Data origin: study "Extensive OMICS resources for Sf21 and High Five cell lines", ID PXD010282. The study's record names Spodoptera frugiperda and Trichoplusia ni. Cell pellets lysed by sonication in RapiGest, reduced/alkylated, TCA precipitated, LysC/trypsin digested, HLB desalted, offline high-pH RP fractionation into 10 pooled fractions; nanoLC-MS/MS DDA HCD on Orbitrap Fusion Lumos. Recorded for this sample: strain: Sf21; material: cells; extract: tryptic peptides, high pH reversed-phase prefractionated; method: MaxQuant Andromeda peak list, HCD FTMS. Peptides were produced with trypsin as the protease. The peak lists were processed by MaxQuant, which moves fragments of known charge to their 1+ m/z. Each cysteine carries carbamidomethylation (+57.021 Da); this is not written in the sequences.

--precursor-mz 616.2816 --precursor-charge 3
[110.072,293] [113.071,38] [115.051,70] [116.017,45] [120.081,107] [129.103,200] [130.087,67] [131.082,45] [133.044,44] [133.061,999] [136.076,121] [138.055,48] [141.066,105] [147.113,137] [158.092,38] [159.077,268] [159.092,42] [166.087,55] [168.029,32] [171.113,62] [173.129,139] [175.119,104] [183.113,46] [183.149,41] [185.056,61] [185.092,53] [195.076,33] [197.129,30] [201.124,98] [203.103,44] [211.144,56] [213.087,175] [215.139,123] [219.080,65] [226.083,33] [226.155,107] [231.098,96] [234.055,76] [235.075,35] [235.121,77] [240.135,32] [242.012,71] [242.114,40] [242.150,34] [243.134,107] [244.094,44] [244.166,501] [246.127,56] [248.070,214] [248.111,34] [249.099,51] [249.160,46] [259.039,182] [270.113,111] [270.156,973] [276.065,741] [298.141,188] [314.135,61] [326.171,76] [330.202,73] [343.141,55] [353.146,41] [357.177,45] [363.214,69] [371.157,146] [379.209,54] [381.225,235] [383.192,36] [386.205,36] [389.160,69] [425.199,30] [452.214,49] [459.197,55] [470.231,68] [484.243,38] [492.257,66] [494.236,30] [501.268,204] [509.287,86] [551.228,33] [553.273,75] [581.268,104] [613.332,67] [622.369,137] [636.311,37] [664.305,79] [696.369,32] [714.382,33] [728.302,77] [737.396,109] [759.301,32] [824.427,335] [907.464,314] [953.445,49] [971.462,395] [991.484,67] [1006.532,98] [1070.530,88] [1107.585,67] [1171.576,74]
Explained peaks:
* 147.113 = y1
* 244.166 = y2
* 381.225 = y3
* 509.287 = y4
* 622.369 = y5
* 737.396 = y6
* 824.427 = y7
* 971.462 = y8
* 1070.530 = y9
* 1171.576 = y10
* 276.065 = b2
* 129.103 = y1-H2O
* 130.087 = y1-NH3
* 226.155 = y2-H2O
* 363.214 = y3-H2O
* 492.257 = y4-NH3
* 907.464 = y8-CH4SO
* 953.445 = y8-H2O
* 1006.532 = y9-CH4SO
* 1107.585 = y10-CH4SO
* 759.301 = b7-H2O
* 248.070 = a2
* 357.177 = int DIQ
* 379.209 = int IQH
* 494.236 = int DIQH
* 110.072 = H immonium
* 133.044 = C(cam) immonium
Candidate: DCLGTETVM[+15.9949]SDIQHPK [confident, 99%]
Formula: C75H123N21O29S2 | Monoisotopic mass: 1845.8237 Da | Mass error: -0.4 ppm | Share of listed intensity explained: 39% | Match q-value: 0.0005 | Stretches of unproven order: D1-C2, L3-E6